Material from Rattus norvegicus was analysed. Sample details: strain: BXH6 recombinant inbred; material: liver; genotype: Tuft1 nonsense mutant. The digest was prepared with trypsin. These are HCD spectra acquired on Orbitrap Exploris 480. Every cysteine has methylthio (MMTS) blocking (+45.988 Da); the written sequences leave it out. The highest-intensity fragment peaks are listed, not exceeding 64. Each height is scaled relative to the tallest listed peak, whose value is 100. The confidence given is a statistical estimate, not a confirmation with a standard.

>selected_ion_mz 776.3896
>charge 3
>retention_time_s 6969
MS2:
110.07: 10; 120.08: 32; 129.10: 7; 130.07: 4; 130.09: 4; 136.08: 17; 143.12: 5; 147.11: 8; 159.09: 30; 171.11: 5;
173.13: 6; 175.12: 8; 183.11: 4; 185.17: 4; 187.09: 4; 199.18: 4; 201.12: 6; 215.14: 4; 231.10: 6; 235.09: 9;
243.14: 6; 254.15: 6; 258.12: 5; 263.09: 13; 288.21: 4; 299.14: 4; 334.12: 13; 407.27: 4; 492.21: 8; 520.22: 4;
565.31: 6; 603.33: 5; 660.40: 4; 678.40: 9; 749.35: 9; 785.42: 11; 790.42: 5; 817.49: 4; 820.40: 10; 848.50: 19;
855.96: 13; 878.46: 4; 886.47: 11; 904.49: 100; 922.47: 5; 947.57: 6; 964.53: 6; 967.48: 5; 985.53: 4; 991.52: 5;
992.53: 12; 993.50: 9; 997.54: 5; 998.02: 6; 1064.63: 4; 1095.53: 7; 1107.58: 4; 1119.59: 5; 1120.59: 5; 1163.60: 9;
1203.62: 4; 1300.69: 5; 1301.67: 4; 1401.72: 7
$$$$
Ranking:
1. LCAWPPLVTHGLAFQAWSQR (good, 90%)
Molecular formula: C108H159N29O25S2; Monoisotopic mass: 2326.1503 Da; Precursor error: -1.4 ppm; Intensity explained: 51%; Bonds covered: 9 of 19; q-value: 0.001; Residues whose order the peaks leave open: L1-C2, P6-V8, T9-H10, G11-L12, F14-Q19
Marked peaks:
imm(H) 110.07
imm(F) 120.08
int GL-CO 143.12
imm(W) 159.09
int GL 171.11
int VT-CO 173.13
y1 175.12
int VT-H2O 183.11
int VT 201.12
a2 235.09
int AW 258.12
b2 263.09
b3 334.12
y15++ 855.96
y16++ 904.49
y7 922.47
y8 993.50
y17++ 997.54
y10 1163.60
y12 1401.72